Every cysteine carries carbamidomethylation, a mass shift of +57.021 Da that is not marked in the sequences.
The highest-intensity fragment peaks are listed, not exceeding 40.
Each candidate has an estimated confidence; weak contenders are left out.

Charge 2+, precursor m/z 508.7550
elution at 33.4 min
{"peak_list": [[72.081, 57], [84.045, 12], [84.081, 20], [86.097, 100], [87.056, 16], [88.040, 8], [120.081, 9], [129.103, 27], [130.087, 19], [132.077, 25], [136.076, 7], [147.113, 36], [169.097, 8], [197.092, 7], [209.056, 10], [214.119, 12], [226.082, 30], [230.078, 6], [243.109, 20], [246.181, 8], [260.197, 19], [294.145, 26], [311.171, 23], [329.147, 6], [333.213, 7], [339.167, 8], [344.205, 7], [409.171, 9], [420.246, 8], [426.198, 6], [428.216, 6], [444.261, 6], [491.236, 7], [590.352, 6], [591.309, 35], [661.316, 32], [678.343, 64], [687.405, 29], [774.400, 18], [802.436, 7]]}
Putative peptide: (pyro)-QNISGNSSVK, probability 0.99
PTMs: cyclisation to pyroglutamate on the N-terminus; Formula: C41H69N13O17; Calculated monoisotopic mass: 1015.4934 Da; Mass error: +2.0 ppm; Intensity explained: 71%; Bonds covered: 7 of 9; Source protein: Peptidase, M16 family (PBR_0432, D8DUF2); Residues: 606-615; Residues whose order the peaks leave open: Q1-N2, G5-N6
Interpreted peaks: 147.113: y1, 246.181: y2, 333.213: y3, 420.246: y4, 591.309: y6, 678.343: y7, 226.082: b2, 339.167: b3, 426.198: b4, 129.103: y1-H2O, 130.087: y1-NH3, 661.316: y7-NH3, 774.400: y8-NH3, 209.056: b2-NH3, 409.171: b4-NH3, 84.045: a1, 311.171: a3, 72.081: imm(V), 84.081: imm(K-NH3), 86.097: imm(L/I), 87.056: imm(N)

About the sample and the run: Sample from Segatella baroniae B14. Experimental condition: strain: B14; material: cells; medium: M2-B. For digestion, trypsin was used. How were the spectra acquired? On Q Exactive HF, using HCD.